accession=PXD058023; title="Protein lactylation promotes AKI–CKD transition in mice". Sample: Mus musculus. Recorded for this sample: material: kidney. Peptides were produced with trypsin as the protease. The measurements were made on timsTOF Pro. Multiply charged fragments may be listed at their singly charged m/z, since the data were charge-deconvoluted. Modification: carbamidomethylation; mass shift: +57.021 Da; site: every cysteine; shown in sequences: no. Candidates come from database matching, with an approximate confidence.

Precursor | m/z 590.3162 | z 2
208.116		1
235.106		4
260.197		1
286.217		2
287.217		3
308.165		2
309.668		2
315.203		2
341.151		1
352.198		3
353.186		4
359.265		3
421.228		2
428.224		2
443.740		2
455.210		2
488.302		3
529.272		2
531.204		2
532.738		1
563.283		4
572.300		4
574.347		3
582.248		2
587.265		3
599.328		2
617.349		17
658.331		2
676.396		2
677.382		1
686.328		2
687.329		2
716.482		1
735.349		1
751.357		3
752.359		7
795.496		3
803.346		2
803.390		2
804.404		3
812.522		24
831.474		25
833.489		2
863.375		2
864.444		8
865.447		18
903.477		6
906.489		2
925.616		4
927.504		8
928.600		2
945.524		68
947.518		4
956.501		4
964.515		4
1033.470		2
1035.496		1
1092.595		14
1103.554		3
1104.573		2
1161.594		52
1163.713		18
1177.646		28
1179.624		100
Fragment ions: {"y2": 260.20, "y3": 359.27, "y4": 488.30, "y5": 617.35, "y6": 831.47, "y7": 945.52, "y8": 1092.60, "b2": 235.11, "b4": 563.28, "y7-H2O": 927.50, "b6-H2O": 803.35, "precursor": 1179.62, "internal NK[hydroxyisobutyryl]EE": 587.27}
Shortlist:
- SFNK[hydroxyisobutyryl]EEVLK | good
Theoretical neutral mass: 1178.6183 Da
Precursor mass error: -0.4 ppm
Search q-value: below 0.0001
From protein: T-cell-specific guanine nucleotide triphosphate-binding protein 1 (Tgtp1, Q62293)
Organism: Mus musculus
Neutral mass: 1178.618 Da
Order not shown by the fragments: L8-K9